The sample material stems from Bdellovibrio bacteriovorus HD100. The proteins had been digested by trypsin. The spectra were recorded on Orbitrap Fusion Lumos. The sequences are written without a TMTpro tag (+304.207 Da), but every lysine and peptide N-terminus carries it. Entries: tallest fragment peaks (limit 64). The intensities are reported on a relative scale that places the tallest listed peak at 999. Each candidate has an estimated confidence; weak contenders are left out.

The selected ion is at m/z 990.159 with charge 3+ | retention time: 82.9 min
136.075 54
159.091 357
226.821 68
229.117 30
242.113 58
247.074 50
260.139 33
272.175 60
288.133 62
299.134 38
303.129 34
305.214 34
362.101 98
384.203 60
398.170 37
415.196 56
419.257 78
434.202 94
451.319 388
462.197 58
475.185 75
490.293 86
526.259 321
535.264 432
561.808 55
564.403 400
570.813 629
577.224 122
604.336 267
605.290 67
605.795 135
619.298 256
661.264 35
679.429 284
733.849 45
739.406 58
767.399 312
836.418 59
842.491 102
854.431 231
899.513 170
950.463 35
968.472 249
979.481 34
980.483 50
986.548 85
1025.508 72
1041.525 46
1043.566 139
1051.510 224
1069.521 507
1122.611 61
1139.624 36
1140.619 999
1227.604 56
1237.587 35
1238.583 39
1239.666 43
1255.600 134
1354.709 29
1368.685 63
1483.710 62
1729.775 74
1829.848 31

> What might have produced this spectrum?
NANYSNTWIDMDVPGSGYDLK (prob. 99%)

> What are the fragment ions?
* 136.075 = Y immonium
* 159.091 = W immonium
* 229.117 = int ID
* 242.113 = int PGS
* 247.074 = int DM
* 260.139 = int TW-28
* 288.133 = int TW
* 299.134 = int PGSG
* 303.129 = int SNT
* 305.214 = intact tag
* 362.101 = int DMD
* 415.196 = int WID
* 419.257 = b1
* 451.319 = y1
* 462.197 = int PGSGY
* 475.185 = int IDMD
* 490.293 = b2
* 561.808 = y8-18^2
* 564.403 = y2
* 570.813 = y8^2
* 577.224 = int PGSGYD
* 604.336 = b3
* 679.429 = y3
* 739.406 = a4
* 767.399 = b4
* 836.418 = b5-18
* 842.491 = y4
* 854.431 = b5
* 899.513 = y5
* 968.472 = b6
* 986.548 = y6
* 1041.525 = a7
* 1043.566 = y7
* 1051.510 = b7-18
* 1069.521 = b7
* 1122.611 = y8-18
* 1140.619 = y8
* 1227.604 = a8
* 1237.587 = b8-18
* 1238.583 = b8-17
* 1255.600 = b8
* 1354.709 = y10
* 1368.685 = b9
* 1483.710 = b10
* 1729.775 = b12

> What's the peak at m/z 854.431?
The signal at m/z 854.431 is annotated b5: the first 5 residues (NANYS), charge 1+.